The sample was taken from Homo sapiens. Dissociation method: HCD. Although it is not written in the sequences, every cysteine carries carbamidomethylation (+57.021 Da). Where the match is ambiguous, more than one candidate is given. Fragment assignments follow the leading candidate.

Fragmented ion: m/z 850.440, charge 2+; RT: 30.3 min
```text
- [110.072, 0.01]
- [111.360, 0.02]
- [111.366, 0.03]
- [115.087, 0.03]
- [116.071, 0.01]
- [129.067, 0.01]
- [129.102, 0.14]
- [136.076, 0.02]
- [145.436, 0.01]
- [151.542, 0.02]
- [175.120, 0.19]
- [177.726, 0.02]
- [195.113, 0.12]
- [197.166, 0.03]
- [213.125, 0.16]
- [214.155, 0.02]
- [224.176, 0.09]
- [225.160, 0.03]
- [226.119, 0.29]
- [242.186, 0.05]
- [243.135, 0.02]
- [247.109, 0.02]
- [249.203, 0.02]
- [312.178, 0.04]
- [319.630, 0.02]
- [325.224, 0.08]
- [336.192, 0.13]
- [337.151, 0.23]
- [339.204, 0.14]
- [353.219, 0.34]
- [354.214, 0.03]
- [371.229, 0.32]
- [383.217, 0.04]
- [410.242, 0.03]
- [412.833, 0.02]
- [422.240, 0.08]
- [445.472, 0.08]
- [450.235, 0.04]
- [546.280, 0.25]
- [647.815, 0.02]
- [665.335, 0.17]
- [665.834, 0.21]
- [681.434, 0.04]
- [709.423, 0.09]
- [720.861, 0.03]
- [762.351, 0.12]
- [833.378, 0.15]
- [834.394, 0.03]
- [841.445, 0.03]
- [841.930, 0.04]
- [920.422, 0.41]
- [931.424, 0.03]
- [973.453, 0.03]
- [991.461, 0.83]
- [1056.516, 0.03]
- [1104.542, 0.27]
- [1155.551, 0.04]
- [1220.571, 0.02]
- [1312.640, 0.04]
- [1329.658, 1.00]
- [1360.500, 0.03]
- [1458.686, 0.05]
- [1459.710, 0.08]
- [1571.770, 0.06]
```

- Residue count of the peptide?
  The peptide is 15 residues long.

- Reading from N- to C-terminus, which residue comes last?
  Arginine [R].

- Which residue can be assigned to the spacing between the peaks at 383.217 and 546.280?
  A residue mass of 163.063, that of tyrosine (Y), matches the observed gap of 163.063.

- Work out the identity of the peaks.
  175.120 = y(1) +R, 312.178 = y(2) +H, 383.217 = y(3) +A, 546.280 = y(4) +Y, 762.351 = y(6) +SE, 833.378 = y(7) +A, 920.422 = y(8) +S, 991.461 = y(9) +A, 1104.542 = y(10) +I, 1329.658 = y(12) +PQ, 665.335 = y(12)(2+), 1458.686 = y(13) +E, 1571.770 = y(14) +L, 242.186 = b(2) +KL, 371.229 = b(3) +E, 709.423 = b(6) +PQI, 973.453 = y(9)-18, 1312.640 = y(12)-17, 720.861 = y(13)-18(2+), 224.176 = b(2)-18, 225.160 = b(2)-17, 353.219 = b(3)-18, 681.434 = a(6), 841.445 = precursor-18(2+), 841.930 = precursor-17(2+), 226.119 = int(PQ), 243.135 = int(LE), 339.204 = int(PQI), 410.242 = int(PQIA), 110.072 = immonium H, 136.076 = immonium Y, 665.834 = y(12)(2+)+i

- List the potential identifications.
  KLEPQIASASEYAHR
Match probability: 0.99
Next best: none in contention